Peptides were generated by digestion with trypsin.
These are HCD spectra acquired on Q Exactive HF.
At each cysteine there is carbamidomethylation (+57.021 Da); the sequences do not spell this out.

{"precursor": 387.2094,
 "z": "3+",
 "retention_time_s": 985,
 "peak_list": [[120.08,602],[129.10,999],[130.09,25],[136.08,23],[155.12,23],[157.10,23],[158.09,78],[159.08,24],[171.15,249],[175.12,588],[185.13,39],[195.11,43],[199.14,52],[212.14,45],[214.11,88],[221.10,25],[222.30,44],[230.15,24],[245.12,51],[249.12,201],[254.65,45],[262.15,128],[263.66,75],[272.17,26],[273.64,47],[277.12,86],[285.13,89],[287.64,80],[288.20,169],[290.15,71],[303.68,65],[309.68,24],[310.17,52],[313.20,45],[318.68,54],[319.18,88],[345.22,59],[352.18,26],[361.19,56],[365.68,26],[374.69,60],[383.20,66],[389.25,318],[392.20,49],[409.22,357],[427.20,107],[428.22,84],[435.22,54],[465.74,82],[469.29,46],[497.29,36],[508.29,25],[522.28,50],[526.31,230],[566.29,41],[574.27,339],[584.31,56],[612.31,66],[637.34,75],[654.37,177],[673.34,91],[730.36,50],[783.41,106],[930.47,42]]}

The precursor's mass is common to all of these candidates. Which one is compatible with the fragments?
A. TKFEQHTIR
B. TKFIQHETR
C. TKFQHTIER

(A)

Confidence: 98%
Peak annotations: F immonium at 120.08; y1 at 175.12; y3 at 389.25; y4 at 526.31; FE-CO internal at 249.12; y5 at 654.37; y2 at 288.20; y6 at 783.41; y5-NH3++ at 319.18; FE internal at 277.12; y7++ at 465.74; y1-NH3 at 158.09; y5-NH3 at 637.34; y4++ at 263.66; y6-H2O++ at 383.20; y5-H2O++ at 318.68; b4-NH3++ at 245.12; y6++ at 392.20; b2-H2O at 212.14; y4-H2O++ at 254.65; y7 at 930.47; y4-H2O at 508.29; b2 at 230.15